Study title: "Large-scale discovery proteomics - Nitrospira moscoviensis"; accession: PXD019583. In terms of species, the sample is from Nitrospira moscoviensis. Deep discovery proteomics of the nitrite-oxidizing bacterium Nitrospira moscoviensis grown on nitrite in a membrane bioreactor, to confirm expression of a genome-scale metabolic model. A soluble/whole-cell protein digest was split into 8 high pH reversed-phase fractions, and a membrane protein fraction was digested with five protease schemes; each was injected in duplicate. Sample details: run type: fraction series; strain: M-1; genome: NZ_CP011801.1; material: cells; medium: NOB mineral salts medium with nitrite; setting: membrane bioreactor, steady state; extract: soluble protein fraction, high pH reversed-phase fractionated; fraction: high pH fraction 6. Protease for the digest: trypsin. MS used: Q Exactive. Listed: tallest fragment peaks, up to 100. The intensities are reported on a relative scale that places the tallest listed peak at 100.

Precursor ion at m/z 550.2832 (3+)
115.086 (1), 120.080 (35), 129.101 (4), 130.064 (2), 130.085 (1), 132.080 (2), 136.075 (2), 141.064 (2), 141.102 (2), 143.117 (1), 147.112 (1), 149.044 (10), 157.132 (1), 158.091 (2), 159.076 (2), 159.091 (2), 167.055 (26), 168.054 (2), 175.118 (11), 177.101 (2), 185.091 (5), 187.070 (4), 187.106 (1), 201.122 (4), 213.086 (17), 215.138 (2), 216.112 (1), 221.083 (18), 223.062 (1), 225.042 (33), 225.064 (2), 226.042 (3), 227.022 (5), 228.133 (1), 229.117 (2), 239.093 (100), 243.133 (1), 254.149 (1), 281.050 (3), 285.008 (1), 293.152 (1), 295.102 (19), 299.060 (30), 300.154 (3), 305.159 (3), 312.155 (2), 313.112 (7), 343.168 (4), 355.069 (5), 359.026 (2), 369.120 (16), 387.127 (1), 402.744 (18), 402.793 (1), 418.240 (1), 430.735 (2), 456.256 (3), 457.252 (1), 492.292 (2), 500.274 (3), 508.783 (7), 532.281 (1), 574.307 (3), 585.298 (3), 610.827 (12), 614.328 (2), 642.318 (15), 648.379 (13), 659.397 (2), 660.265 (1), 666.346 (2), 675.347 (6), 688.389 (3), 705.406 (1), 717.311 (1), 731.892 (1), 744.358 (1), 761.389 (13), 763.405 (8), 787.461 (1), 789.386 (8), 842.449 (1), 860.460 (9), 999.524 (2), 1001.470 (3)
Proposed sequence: RADIEGFPDVGGLFR [0.99]
Mods: none
Calculated monoisotopic mass: 1647.8369 Da
Intensity explained: 26%
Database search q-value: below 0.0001
Protein's organism: Nitrospira moscoviensis
Order taken from the database: R1-D3, V10-G11, G12-F14
Peak assignments: 175.118 y1, 492.292 y4, 648.379 y6, 763.405 y7, 860.460 y8, 430.735 y8^2, 343.168 b3, 456.256 b4, 585.298 b5, 293.152 b5^2, 642.318 b6, 789.386 b7, 1001.470 b9, 158.091 y1-NH3, 305.159 y2-NH3, 418.240 y3-NH3, 532.281 y5-NH3, 842.449 y8-H2O, 614.328 a6, 761.389 a7, 228.133 internal-GGL, 300.154 internal-ADI, 312.155 internal-PDV, 120.080 imm(F)